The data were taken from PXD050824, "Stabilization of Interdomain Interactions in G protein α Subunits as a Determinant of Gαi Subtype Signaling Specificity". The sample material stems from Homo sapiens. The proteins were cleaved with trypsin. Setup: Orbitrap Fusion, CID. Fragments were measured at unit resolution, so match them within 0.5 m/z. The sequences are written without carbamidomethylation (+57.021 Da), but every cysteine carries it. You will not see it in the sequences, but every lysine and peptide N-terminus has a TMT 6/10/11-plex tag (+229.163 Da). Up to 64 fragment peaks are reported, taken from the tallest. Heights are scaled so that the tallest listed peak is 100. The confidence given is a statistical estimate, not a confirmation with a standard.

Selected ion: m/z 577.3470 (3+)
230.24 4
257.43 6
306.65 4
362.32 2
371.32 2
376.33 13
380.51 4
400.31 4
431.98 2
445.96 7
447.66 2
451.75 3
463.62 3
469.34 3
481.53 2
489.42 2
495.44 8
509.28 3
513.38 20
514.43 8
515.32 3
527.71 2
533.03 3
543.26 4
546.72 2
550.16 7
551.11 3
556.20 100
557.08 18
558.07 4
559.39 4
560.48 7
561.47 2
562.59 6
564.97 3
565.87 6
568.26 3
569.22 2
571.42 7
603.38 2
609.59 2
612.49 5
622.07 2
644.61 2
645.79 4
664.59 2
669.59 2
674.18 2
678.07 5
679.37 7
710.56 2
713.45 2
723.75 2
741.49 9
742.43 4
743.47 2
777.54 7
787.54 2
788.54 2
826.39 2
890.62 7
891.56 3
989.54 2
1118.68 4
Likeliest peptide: SLLSM[Oxidation]LVEVHK
How sure: 99%
Mods: oxidation on M5
Elemental formula: C72[13C]8H138N16[15N]2O21S
Calculated monoisotopic mass: 1729.0214 Da
Explained intensity: 26%
Cleavages seen: 6 of 10
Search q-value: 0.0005
Protein: Carboxypeptidase D (CPD, O75976)
Residues: 1203-1213
Taxon: Homo sapiens
Precursor neutral mass: 1729.019 Da
Residues whose order the peaks leave open: S1-M5
Fragment assignments: y(1) (376.33) | y(2) (513.38) | y(3) (612.49) | y(4) (741.49) | b(5) (777.54) | b(6) (890.62) | b(7) (989.54) | b(8) (1118.68) | b(10)++ (678.07) | b(7)++ or y(2)-H2O (495.44) | y(2) isotope (514.43) | y(4) isotope (742.43) | b(6) isotope (891.56)